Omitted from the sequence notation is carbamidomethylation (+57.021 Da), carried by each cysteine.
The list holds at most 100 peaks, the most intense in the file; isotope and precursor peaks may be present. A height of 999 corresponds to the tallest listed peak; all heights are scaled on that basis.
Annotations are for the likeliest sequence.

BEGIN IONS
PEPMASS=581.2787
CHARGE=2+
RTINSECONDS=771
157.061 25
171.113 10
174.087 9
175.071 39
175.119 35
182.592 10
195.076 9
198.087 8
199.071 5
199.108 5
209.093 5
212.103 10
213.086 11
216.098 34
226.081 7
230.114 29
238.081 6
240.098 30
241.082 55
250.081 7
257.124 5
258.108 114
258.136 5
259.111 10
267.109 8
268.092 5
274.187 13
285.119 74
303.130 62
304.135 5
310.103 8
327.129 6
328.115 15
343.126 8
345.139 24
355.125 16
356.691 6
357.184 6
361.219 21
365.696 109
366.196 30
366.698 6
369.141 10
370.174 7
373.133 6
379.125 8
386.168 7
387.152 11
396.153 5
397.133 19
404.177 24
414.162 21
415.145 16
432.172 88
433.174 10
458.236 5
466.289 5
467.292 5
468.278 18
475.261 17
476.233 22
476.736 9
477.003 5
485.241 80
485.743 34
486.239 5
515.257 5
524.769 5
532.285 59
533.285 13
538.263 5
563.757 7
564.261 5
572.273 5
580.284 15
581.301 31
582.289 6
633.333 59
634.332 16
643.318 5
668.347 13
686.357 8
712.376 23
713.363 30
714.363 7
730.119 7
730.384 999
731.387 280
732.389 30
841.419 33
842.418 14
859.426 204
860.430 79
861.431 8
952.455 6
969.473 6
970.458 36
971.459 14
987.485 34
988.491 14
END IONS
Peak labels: 730.384 y7, 731.387 y7 isotope, 859.426 y8, 258.108 internal QE, 365.696 y7(2+), 432.172 b4, 485.241 y9-H2O(2+), 860.430 y8 isotope, 285.119 b3-H2O, 303.130 b3, 532.285 y5, 633.333 y6, 175.071 b2, 970.458 y9-NH3, 175.119 y1, 485.743 y9-H2O(2+) isotope, 987.485 y9, 216.098 internal SQ, 841.419 y8-H2O, 240.098 internal QE-H2O, 366.196 y7(2+) isotope, 713.363 y7-NH3, 732.389 y7 2nd isotope, 230.114 internal QE-CO, 157.061 b2-H2O, 345.139 internal SQE, 404.177 a4, 712.376 y7-H2O, 361.219 y3, 414.162 b4-H2O, 475.261 y4, 415.145 b4-NH3, 634.332 y6 isotope, 842.418 y8-H2O isotope, 971.459 y9-NH3 isotope, 988.491 y9 isotope, 274.187 y2, 533.285 y5 isotope, 171.113 internal PT-CO, 433.174 b4 isotope, 259.111 internal QE isotope, 861.431 y8 2nd isotope, 198.087 internal SQ-H2O, 370.174 internal PTGN, 714.363 y7-NH3 isotope, 327.129 internal SQE-H2O, 969.473 y9-H2O, 366.698 y7(2+) 2nd isotope, 357.184 y7-NH3(2+), 356.691 y7-H2O(2+), 199.108 internal PT, 515.257 y5-NH3, 458.236 y4-NH3, 304.135 b3 isotope, 572.273 parent-H2O(2+)
Best hit: SSQEPTGNSVR 99%
Formula: C45H76N16O20; Error: +0.6 ppm; Share of listed intensity explained: 87%; Protein: Peptide maturation (pmbA, O67719); Position in protein: 317-327; Organism: Aquifex aeolicus; Neutral mass: 1160.543 Da

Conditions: Taxonomy: Aquifex aeolicus. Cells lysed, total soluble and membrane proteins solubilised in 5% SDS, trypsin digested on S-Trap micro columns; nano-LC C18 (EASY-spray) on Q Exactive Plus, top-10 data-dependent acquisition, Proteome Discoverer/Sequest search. Sample details: strain: VF5; material: cells; medium: SME mineral medium with H2/CO2 and thiosulfate; time: late exponential phase; extract: soluble fraction. The proteins underwent trypsin digestion. The fragments were produced by HCD.